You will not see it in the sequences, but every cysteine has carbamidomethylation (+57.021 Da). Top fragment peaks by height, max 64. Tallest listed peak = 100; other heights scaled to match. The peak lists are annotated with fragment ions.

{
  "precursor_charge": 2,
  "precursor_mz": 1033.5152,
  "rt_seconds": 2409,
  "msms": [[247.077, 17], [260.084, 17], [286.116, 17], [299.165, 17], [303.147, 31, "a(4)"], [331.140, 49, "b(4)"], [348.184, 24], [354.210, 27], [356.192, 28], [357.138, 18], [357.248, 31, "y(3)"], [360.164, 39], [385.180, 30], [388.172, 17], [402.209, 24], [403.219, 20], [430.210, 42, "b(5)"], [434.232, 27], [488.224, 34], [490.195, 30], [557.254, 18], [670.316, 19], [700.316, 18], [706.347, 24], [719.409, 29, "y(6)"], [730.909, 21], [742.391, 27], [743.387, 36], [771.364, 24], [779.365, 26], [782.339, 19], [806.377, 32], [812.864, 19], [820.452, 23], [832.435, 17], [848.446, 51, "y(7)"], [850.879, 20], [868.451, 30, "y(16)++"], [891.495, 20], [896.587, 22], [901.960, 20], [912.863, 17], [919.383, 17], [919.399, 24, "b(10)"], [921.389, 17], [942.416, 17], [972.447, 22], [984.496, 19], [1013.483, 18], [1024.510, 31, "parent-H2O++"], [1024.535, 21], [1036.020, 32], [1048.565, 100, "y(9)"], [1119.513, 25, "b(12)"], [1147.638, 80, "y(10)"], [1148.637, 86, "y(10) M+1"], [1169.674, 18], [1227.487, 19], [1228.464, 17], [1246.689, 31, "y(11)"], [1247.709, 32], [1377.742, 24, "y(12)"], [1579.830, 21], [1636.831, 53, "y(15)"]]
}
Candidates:
#1 GAAMVGSDMVVTVEFTNPLK - 0.99
PTMs: none | Explained intensity: 40% | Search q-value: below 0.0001 | Protein match: Coagulation factor XIII A chain (F13a1, Q8BH61) | Neutral mass: 2065.016 Da

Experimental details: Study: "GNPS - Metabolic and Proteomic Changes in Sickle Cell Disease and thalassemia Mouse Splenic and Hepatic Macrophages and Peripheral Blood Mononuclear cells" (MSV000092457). Source organism: Mus musculus. Recorded for this sample: material: spleen macrophages; health: beta-thalassemia; genotype: Hbbth3/+ (heterozygous beta1/beta2 globin deletion). The digest was prepared with trypsin. The spectra were recorded on timsTOF Pro 2.